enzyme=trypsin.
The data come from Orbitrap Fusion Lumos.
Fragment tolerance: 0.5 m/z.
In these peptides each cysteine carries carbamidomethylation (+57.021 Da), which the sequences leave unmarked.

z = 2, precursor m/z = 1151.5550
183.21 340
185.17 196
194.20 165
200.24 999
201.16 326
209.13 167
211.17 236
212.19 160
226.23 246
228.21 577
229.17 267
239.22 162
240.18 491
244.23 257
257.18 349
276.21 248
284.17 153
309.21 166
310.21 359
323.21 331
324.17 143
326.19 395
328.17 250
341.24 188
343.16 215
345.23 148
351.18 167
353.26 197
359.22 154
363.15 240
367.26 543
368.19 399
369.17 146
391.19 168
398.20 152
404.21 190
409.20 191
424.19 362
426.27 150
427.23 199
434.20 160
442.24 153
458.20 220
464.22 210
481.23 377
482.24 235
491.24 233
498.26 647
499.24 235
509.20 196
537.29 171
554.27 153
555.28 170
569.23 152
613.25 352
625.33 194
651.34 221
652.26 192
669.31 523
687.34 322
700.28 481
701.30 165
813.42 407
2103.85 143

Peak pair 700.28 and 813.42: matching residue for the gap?
Taking the difference yields 113.14, in agreement with leucine or isoleucine (L/I), residue mass 113.08.

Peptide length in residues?
Residue count: 20.

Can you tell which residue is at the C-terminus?
It is lysine (K).

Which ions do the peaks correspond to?
| m/z | ion |
|---|---|
| 310.21 | y2 +YK |
| 367.26 | y3 +G |
| 498.26 | y4 +M |
| 613.25 | y5 +D |
| 700.28 | y6 +S |
| 813.42 | y7 +L |
| 228.21 | b2 +NL |
| 343.16 | b3 +D |
| 458.20 | b4 +D |
| 687.34 | b6 +KT |
| 481.23 | y4-NH3 |
| 211.17 | b2-NH3 |
| 326.19 | b3-NH3 |
| 569.23 | b5-NH3 |
| 669.31 | b6-H2O |
| 200.24 | a2 |
| 499.24 | y4 iso1 |
| 701.30 | y6 iso1 |

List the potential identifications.
1. NLDDKTIASFQQQLSDMGYK (0.99)

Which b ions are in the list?
b2, b3, b4 and b6.

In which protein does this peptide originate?
Isocitrate lyase (aceA, P0A9G6), residues 327 to 346.

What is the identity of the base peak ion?
m/z: 200.24 | Ion: a2 | Description: the first 2 residues (NL), charge 1+, minus CO

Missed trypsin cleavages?
1 altogether: after K5.